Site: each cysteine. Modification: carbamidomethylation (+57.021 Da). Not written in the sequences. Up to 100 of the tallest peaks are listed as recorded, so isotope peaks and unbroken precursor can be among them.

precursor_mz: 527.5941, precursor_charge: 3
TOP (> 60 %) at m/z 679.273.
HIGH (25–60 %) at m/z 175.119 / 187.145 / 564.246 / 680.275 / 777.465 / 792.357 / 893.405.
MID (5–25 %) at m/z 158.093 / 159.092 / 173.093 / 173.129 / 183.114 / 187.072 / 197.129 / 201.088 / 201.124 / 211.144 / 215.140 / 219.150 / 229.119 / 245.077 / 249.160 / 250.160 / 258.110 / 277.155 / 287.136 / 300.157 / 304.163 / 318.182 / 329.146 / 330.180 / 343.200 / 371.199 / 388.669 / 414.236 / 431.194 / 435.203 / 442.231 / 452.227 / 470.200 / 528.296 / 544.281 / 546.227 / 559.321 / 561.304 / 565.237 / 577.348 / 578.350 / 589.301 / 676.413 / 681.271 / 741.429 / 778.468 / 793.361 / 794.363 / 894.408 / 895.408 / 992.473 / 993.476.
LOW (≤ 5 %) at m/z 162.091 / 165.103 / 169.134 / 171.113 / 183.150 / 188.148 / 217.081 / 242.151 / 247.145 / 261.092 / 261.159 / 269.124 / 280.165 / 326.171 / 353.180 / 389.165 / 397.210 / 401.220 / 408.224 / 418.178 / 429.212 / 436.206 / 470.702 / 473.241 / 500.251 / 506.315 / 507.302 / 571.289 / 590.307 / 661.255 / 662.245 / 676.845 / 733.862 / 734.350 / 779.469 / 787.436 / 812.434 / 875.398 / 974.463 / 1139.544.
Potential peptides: {"AAEGLFVTIDEMER": 0.99}
PTMs: none | Intensity explained: 66% | Cleavages seen: 10 of 13 | Observed mass: 1579.760 Da | Stretches of unproven order: A1-G4
Peak assignments: 679.273 = y5; 893.405 = y7; 564.246 = y4; 175.119 = y1; 792.357 = y6; 187.145 = int. TI-CO; 680.275 = y5 iso1; 435.203 = y3; 894.408 = y7 iso1; 201.124 = int. VT; 793.361 = y6 iso1; 442.231 = b5; 414.236 = a5; 201.088 = int. AE; 589.301 = b6; 245.077 = int. DE; 300.157 = int. EGL; 992.473 = y8; 318.182 = int. GLF; 187.072 = int. EG; 258.110 = int. AEG; 329.146 = b4; 561.304 = a6; 215.140 = int. TI; 173.129 = int. VT-CO; 219.150 = int. FV-CO; 229.119 = int. ID; 304.163 = y2; 287.136 = y2-NH3; 158.093 = y1-NH3; 895.408 = y7 iso2; 794.363 = y6 iso2; 183.114 = int. VT-H2O; 197.129 = int. TI-H2O; 993.476 = y8 iso1; 173.093 = int. AE-CO; 418.178 = y3-NH3; 1139.544 = y9; 171.113 = int. GL; 662.245 = y5-NH3; 436.206 = y3 iso1; 261.092 = int. EM; 261.159 = int. LF; 875.398 = y7-H2O; 974.463 = y8-H2O; 188.148 = int. TI-CO iso1; 571.289 = b6-H2O; 217.081 = int. DE-CO; 247.145 = int. FV; 590.307 = b6 iso1

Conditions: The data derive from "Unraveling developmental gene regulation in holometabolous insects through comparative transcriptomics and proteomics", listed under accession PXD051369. The analysed material came from Bombyx mori. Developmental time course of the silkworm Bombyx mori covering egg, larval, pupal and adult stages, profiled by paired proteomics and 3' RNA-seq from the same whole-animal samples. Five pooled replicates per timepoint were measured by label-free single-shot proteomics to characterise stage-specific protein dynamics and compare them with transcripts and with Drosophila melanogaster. The sample: material: whole animal; time: pupa, day 3 post-pupation; stage: pupa. The protease here was trypsin. Note that the data were acquired on Orbitrap Exploris 480 with HCD fragmentation.